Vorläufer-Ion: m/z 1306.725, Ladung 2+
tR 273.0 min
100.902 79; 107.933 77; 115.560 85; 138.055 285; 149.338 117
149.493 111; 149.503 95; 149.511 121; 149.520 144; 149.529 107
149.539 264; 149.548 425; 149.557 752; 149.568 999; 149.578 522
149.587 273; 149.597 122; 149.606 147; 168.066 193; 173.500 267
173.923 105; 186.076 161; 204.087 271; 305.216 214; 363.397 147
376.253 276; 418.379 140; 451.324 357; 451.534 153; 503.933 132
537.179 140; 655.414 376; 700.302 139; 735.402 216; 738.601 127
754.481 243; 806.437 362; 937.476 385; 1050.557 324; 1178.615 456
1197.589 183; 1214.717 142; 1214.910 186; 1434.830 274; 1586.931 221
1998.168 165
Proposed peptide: (tmtpro)-AGGSASAMLQPLLDNQVGFK(tmtpro)
Probability: 90%
Runners-up: none
PTMs: a TMTpro tag on the N-terminus and a TMTpro tag on K20 | Molecular formula: C103[13C]14H192N26[15N]4O34S | Calculated mass: 2611.4289 Da | Explained intensity: 31% | Cleavages seen: 9 of 19 | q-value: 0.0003 | Protein's organism: Mus musculus | Neutral mass: 2611.435 Da
Labelled peaks:
| m/z | ion |
|---|---|
| 305.22 | tag ion |
| 376.25 | b1 |
| 451.32 | y1 |
| 655.41 | y3 |
| 735.40 | b6 |
| 754.48 | y4 |
| 806.44 | b7 |
| 937.48 | b8 |
| 1050.56 | b9 |
| 1178.62 | b10 |
| 1434.83 | y10 |

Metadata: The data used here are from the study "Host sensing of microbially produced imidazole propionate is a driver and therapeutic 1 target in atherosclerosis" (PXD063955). Organism: Mus musculus. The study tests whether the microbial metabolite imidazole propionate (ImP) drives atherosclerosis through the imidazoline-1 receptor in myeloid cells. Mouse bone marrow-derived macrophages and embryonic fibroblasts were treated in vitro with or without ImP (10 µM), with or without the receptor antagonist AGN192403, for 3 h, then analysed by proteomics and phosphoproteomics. The sample was digested using trypsin. Instrument: Orbitrap Fusion (fragmentation by HCD).